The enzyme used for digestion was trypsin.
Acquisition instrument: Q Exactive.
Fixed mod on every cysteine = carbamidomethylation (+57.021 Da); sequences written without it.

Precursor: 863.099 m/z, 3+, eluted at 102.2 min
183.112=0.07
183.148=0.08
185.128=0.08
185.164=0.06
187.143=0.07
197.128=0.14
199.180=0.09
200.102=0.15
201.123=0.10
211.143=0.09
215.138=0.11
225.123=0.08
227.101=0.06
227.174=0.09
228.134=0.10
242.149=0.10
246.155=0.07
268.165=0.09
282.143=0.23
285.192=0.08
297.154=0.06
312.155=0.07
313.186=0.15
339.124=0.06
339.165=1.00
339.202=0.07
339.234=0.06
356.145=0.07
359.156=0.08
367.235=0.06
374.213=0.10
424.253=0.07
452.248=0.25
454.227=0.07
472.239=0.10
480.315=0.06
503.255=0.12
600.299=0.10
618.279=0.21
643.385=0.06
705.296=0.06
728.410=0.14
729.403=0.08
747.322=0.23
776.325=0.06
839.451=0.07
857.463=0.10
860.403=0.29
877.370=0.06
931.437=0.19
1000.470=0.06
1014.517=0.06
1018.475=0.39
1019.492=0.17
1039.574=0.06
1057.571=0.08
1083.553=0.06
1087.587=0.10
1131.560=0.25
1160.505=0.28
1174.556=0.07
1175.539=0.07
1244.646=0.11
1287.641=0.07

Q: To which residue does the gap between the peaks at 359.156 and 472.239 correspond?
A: The residue mass of leucine or isoleucine (L/I) is 113.084, which matches the gap of 113.083.

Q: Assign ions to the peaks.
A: 246.155 (y2 +AR) | 374.213 (y3 +Q) | 503.255 (y4 +E) | 618.279 (y5 +D) | 747.322 (y6 +E) | 860.403 (y7 +L) | 931.437 (y8 +A) | 1018.475 (y9 +S) | 1131.560 (y10 +L) | 1244.646 (y11 +I) | 359.156 (b4) | 472.239 (b5 +L) | 600.299 (b6 +Q) | 1000.470 (y9-H2O) | 454.227 (b5-H2O)

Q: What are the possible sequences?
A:
1) AADTLQQPGFNSLILSALEDEQAR (99%)

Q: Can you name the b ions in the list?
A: b4, b5 and b6.

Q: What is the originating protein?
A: Nitrogen regulatory protein P-II (NITMOv2_2500, A0A0K2GD98), residues 43 to 66.